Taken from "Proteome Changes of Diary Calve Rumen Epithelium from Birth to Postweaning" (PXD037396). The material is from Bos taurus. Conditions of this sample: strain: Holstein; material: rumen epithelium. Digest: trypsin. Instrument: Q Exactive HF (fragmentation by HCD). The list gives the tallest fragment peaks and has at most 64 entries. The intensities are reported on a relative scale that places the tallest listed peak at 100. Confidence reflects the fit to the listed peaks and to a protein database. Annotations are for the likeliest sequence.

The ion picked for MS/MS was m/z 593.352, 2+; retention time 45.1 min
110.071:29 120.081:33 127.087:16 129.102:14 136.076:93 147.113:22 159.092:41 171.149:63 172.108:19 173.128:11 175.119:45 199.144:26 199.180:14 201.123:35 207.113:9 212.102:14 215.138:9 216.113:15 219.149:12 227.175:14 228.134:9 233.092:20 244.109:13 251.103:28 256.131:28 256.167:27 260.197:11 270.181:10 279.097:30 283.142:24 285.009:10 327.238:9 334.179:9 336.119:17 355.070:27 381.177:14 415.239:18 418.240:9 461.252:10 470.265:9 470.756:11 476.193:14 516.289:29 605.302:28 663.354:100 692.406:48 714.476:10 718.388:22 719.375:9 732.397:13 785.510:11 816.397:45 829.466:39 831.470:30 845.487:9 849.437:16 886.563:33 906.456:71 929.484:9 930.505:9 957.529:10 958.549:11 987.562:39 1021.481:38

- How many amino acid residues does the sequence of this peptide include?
  11 amino acid residues.

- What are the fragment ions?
  y1 147.113; y3 461.252; y5 605.302; y6 718.388; y7 831.470; y9 987.562; b2 199.144; b3 256.167; y1-18 129.102; a2 171.149; int GVL 270.181; immonium W 159.092

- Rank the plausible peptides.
  VVGVLLGSWQK
Confidence: 0.99
Also possible: none in contention
Likely interfering peptide: YDGWFNNLR/2 at m/z 592.78, with y1 175.119; b2 279.097; b3 336.119; y4 516.289; y5 663.354; y6 849.437; y7 906.456; y8 1021.481